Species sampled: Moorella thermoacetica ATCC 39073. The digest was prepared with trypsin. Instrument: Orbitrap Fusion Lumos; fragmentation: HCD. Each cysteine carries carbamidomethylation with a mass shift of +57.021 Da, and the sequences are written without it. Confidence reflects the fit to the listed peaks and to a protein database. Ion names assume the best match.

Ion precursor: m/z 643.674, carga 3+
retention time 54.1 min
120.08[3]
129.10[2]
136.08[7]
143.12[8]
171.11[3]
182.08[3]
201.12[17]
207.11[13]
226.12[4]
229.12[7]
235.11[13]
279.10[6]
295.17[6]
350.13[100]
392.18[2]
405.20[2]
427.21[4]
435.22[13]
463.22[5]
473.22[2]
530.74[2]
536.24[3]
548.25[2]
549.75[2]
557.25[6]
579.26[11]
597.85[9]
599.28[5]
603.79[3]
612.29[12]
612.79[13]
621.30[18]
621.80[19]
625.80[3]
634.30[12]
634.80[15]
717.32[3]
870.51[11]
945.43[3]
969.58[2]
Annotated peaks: 129.10: y1-H2O, 136.08: immonium Y, 405.20: y3, 597.85: y10²⁺, 717.32: b6-H2O, 870.51: y7, 969.58: y8
Proposed peptide: QNLYTDPQVPIRVEEK - 90%
Elemental formula: C85H137N23O28 | Calculated monoisotopic mass: 1928.0003 Da | Backbone bonds with an ion: 4 of 15 | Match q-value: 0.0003 | Observed mass: 1928.000 Da | Order not fixed by the main ion series: Q1-D6, P7-Q8, P10-V13, E14-K16